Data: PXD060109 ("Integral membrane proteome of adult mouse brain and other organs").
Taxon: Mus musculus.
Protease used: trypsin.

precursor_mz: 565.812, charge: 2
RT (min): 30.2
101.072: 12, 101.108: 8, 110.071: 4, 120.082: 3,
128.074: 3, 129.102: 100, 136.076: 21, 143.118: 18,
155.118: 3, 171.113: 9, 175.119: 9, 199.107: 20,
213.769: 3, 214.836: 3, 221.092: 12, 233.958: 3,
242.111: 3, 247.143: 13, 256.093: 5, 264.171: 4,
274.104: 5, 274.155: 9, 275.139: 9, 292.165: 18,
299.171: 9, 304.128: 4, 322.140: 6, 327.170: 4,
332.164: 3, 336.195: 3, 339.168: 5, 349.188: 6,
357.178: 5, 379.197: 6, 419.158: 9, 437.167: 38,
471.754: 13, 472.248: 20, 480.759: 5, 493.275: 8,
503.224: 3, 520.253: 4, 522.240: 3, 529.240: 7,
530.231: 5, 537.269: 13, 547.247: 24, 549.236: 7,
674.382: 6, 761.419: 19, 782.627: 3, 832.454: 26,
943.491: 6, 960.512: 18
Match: AVQASIEKER, 99%
Calculated mass: 1129.6091 Da
Bonds covered: 5 of 9
Protein: Probable thioesterase PNKD (Pnkd, Q69ZP3)
Residues: 153-162
Observed mass: 1129.609 Da
Peaks accounted for: immonium Q (101.072) | immonium K (101.108) | a2 (143.118) | b2 (171.113) | y1 (175.119) | b3 (299.171) | y8-H2O++ (471.754) | y8-NH3++ (472.248) | y8++ (480.759) | y5 (674.382) | y6 (761.419) | y7 (832.454) | y8-NH3 (943.491) | y8 (960.512)